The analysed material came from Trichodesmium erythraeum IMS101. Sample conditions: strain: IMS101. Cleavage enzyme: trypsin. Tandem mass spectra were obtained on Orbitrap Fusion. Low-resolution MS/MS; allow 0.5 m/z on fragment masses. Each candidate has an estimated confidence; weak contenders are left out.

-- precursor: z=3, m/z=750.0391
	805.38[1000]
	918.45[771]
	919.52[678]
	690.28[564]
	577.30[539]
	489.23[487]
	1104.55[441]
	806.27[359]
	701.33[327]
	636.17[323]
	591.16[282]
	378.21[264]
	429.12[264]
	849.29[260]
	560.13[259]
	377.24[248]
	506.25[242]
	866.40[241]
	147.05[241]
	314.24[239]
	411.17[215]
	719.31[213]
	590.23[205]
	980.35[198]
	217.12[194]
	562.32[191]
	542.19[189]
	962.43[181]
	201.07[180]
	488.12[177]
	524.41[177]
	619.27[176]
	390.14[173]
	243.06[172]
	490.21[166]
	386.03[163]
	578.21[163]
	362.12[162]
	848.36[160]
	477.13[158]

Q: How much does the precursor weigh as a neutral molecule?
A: First m/z − 1.00728, then × 3: 2247.095 Da.

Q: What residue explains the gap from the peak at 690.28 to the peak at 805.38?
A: For a gap of 115.10, the match is aspartate (D), with residue mass 115.03.

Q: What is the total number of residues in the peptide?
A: The peptide has 19 residues.

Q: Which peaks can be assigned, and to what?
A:
  147.05 y1 +K
  377.24 y3 +MV
  506.25 y4 +E
  577.30 y5 +A
  690.28 y6 +L
  805.38 y7 +D
  918.45 y8 +L
  1104.55 y10 +SV
  489.23 b4
  636.17 b5 +F
  866.40 b7 +TE
  619.27 b5-NH3
  719.31 b6-H2O
  848.36 b7-H2O
  849.29 b7-NH3
  980.35 b8-NH3
  490.21 b4 isotope
  578.21 y5 isotope
  806.27 y7 isotope

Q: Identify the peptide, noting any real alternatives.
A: VFNQFTEMFSVLDLAEMVK
Reliability: almost certain
Competing matches: none found

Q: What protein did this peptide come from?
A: UDP-sulfoquinovose synthase (Tery_0398, Q119G0), residues 294 to 312.

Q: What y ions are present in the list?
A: y1, y3, y4, y5, y6, y7, y8 and y10.

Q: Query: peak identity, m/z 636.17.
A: Ion b5 is the peak at m/z 636.17: the first 5 residues (VFNQF), charge 1+.

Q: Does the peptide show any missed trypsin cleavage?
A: None present.